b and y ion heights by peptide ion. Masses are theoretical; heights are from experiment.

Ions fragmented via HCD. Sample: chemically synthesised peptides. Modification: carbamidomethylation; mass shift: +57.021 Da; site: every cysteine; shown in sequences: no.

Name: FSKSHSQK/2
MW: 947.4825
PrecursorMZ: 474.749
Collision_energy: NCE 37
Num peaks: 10
147.11 70 y1
235.11 21 b2
275.17 18 y2
362.20 55 y3
401.21 28 y7++
499.26 39 y4
586.29 100 y5
587.29 32 b5
714.39 34 y6
801.42 36 y7

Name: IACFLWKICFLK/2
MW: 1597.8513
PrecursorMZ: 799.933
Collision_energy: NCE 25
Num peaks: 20
147.11 25 y1
185.13 11 b2
260.20 19 y2
345.16 43 b3
407.27 16 y3
492.23 25 b4
567.30 25 y4
605.31 20 b5
680.38 30 y5
707.87 100 y10++
743.39 32 y11++
791.39 64 b6
808.47 30 y6
994.55 63 y7
1032.57 7 b8
1107.64 24 y8
1254.71 25 y9
1339.67 14 b10
1414.74 13 y10
1452.75 12 b11

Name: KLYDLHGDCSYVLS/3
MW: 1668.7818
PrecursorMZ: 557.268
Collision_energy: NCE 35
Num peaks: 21
106.05 63 y1
110.07 19 immonium H
219.13 70 y2
242.19 8 b2
385.71 3 b6++
405.25 7 b3
414.22 2 b7++
471.74 17 b8++
520.28 15 b4
551.75 35 b9++
595.27 100 b10++
633.36 7 b5
676.80 57 b11++
726.33 11 b12++
770.42 19 b6
827.44 3 b7
942.47 9 b8
1102.50 3 b9
1189.53 17 b10
1352.59 9 b11
1451.66 2 b12

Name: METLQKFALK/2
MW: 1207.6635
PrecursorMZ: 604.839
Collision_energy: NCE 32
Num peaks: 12
147.11 87 y1
260.20 16 y2
261.09 95 b2
331.23 10 y3
362.14 46 b3
474.80 46 y8++
478.30 31 y4
539.32 18 y9++
606.40 39 y5
734.46 53 y6
847.54 44 y7
948.59 100 y8

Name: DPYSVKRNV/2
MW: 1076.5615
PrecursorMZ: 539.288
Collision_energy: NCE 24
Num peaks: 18
118.09 1 y1
213.09 1 b2
232.13 1 y2
351.72 1 y6++
376.15 2 b3
388.23 2 y3
423.73 1 b7++
433.25 7 y7++
463.18 1 b4
480.75 2 b8++
481.77 100 y8++
516.33 3 y4
562.25 1 b5
615.39 3 y5
690.35 1 b6
702.43 6 y6
846.45 1 b7
865.49 2 y7

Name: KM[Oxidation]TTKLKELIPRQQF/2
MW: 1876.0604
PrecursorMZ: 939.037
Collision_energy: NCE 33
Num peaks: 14
276.14 6 b2
675.36 100 y5
788.44 30 y6
801.47 10 y13++
856.50 9 b14++
874.99 10 y14++
901.53 34 y7
1030.57 62 y8
1158.66 81 y9
1202.72 8 b10
1271.75 60 y10
1399.84 23 y11
1500.89 11 y12
1601.94 13 y13

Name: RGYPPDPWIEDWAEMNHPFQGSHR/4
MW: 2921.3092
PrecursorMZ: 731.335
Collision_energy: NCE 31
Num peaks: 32
175.12 23 y1
237.63 2 b4++
343.67 3 b6++
377.19 23 b3
392.19 11 b7++
399.21 2 y3
414.71 4 y7++
456.23 10 y4
474.25 6 b4
483.24 2 y8++
485.23 8 b8++
540.26 3 y9++
541.77 5 b9++
584.29 7 y5
605.78 7 y10++
606.30 10 b10++
670.30 18 y11++
686.33 100 b6
705.82 24 y12++
783.38 32 b7
798.86 37 y13++
828.41 59 y7
856.37 21 y14++
920.89 30 y15++
965.47 12 y8
969.46 35 b8
977.44 16 y16++
1070.48 6 y17++
1079.51 8 y9
1082.54 3 b9
1211.58 4 b10
1326.61 5 b11

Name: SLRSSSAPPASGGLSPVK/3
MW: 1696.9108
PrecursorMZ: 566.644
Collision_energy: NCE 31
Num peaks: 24
147.11 9 y1
201.12 3 b2
266.15 4 b5++
343.23 9 y3
345.18 4 b7++
393.71 21 b8++
430.27 5 y4
442.24 11 b9++
456.76 13 y10++
477.75 6 b10++
505.29 81 y11++
521.27 5 b11++
543.35 2 y5
578.29 3 b13++
600.37 5 y6
618.32 5 b6
657.39 13 y7
671.35 5 y15++
689.36 100 b7
744.43 21 y8
786.41 4 b8
815.46 15 y9
912.51 45 y10
954.50 3 b10

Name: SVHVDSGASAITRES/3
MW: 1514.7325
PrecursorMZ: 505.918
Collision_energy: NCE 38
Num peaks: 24
106.05 10 y1
187.11 2 b2
235.09 1 y2
269.63 1 b5++
303.17 4 y5++
313.15 1 b6++
324.17 44 b3
341.66 1 b7++
377.18 1 b8++
391.19 11 y3
420.70 1 b9++
423.24 16 b4
492.24 100 y4
538.26 12 b5
605.33 74 y5
625.29 6 b6
641.33 1 b13++
676.36 30 y6
682.32 18 b7
753.35 15 b8
763.39 21 y7
834.43 1 y8
840.38 6 b9
911.42 2 b10

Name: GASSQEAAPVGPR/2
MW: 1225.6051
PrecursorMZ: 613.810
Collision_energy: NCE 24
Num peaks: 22
129.07 5 b2
216.10 14 b3
272.17 5 y2
303.13 10 b4
329.19 23 y3
428.26 2 y4
431.19 16 b5
462.75 13 y9++
506.26 15 y10++
525.31 100 y5
549.78 18 y11++
560.23 21 b6
585.30 3 y12++
596.35 50 y6
631.27 17 b7
667.39 61 y7
702.31 33 b8
796.43 57 y8
799.36 3 b9
898.43 8 b10
924.49 20 y9
1011.52 4 y10

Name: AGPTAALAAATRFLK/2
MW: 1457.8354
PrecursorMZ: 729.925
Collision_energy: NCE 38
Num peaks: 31
129.07 2 b2
147.11 12 y1
226.12 11 b3
260.20 5 y2
327.17 14 b4
398.20 21 b5
407.27 6 y3
439.27 1 y8++
469.24 22 b6
495.81 1 y9++
526.80 1 b12++
531.33 2 y10++
563.37 6 y4
566.85 3 y11++
582.32 7 b7
653.36 3 b8
664.41 11 y5
665.90 5 y13++
694.41 2 y14++
724.40 2 b9
735.45 25 y6
806.49 55 y7
877.53 100 y8
990.61 75 y9
1052.58 1 b12
1061.65 73 y10
1132.68 36 y11
1199.65 2 b13
1233.73 15 y12
1312.74 2 b14
1330.78 2 y13

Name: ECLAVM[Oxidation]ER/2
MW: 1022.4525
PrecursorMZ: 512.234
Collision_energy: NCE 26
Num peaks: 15
175.12 4 y1
275.64 1 y4++
290.08 29 b2
304.16 8 y2
311.15 3 y5++
367.70 12 y6++
403.16 6 b3
447.71 7 y7++
451.20 48 y3
474.20 2 b4
550.27 66 y4
573.27 1 b5
621.30 100 y5
734.39 66 y6
894.42 1 y7

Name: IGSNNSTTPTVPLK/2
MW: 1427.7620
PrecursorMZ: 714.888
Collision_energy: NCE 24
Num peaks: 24
147.11 8 y1
171.11 5 b2
258.14 3 b3
260.20 3 y2
357.25 100 y3
372.19 6 b4
456.32 4 y4
486.23 8 b5
573.26 3 b6
586.32 4 y11++
629.84 6 y12++
654.42 36 y6
658.35 7 y13++
674.31 2 b7
755.47 14 y7
775.36 4 b8
856.51 17 y8
943.55 18 y9
1057.59 10 y10
1072.53 15 b11
1171.63 4 y11
1258.66 3 y12
1282.66 2 b13
1315.69 4 y13

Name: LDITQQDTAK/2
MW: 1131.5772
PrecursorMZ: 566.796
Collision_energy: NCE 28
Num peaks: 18
147.11 30 y1
218.15 5 y2
229.12 53 b2
319.20 7 y3
342.20 15 b3
345.67 2 y6++
396.20 12 y7++
434.22 9 y4
443.25 14 b4
452.74 29 y8++
510.25 3 y9++
562.28 25 y5
571.31 5 b5
690.34 41 y6
699.37 9 b6
791.39 100 y7
904.47 38 y8
1019.50 26 y9